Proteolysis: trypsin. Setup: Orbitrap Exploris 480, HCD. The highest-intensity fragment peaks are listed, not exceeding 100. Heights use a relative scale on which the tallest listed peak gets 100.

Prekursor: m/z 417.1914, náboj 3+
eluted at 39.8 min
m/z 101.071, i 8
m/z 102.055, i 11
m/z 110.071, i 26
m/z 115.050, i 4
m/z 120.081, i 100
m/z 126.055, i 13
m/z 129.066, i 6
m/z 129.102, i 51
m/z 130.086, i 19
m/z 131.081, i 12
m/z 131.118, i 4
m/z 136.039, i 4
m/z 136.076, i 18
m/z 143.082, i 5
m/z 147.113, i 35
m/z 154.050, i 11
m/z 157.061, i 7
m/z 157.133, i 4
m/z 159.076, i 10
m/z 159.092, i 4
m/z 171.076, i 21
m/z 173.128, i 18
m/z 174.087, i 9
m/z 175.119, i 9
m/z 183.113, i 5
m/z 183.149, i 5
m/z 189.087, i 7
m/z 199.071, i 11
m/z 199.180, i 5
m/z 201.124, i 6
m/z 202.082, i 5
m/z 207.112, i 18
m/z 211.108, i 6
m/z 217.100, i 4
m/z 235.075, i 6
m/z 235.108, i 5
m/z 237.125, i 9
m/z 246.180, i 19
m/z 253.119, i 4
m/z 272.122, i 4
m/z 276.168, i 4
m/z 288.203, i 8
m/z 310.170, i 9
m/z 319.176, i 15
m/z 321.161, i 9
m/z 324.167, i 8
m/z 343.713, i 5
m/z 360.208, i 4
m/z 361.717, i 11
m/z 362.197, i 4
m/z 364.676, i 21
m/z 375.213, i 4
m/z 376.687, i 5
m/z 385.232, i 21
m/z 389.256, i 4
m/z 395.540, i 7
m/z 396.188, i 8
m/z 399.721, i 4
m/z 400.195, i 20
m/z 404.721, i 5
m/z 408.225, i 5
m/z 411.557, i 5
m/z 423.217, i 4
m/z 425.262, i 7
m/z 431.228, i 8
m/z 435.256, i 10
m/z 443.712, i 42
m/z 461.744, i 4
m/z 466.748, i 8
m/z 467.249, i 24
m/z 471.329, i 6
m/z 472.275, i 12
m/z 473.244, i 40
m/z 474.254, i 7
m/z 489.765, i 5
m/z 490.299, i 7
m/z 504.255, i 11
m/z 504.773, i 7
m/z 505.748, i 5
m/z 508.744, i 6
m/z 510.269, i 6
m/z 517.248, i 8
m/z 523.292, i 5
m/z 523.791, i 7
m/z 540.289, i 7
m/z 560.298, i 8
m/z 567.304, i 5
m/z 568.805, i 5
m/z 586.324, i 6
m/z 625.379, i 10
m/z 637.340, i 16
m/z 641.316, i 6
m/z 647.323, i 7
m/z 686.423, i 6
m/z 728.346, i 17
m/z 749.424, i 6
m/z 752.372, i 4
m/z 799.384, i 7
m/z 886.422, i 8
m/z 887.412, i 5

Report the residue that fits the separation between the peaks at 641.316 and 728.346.
The gap equals 87.030 and corresponds to serine (S), which has a residue mass of 87.032.

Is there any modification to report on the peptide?
The answer is no.

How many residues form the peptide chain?
It contains 11 residues.

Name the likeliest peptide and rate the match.
ESFSASHNGWK
Confidence in the match: 99%
Lower-ranked matches: none

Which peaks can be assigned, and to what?
102.055 = a(1), 110.071 = immonium H, 120.081 = immonium F, 129.102 = y(1)-18, 130.086 = y(1)-17, 147.113 = y(1), 159.092 = immonium W, 189.087 = a(2), 199.071 = b(2)-18, 321.161 = y(5)(2+), 364.676 = y(6)(2+), 400.195 = y(7)(2+), 443.712 = y(8)(2+), 504.255 = y(4), 517.248 = y(9)(2+), 641.316 = y(5), 728.346 = y(6), 799.384 = y(7), 886.422 = y(8)
Likely interfering peptide: SM[Oxidation]YTDPDHLR [z=3] - 175.119 = y(1), 235.075 = b(2), 288.203 = y(2), 425.262 = y(3), 540.289 = y(4), 637.340 = y(5), 752.372 = y(6)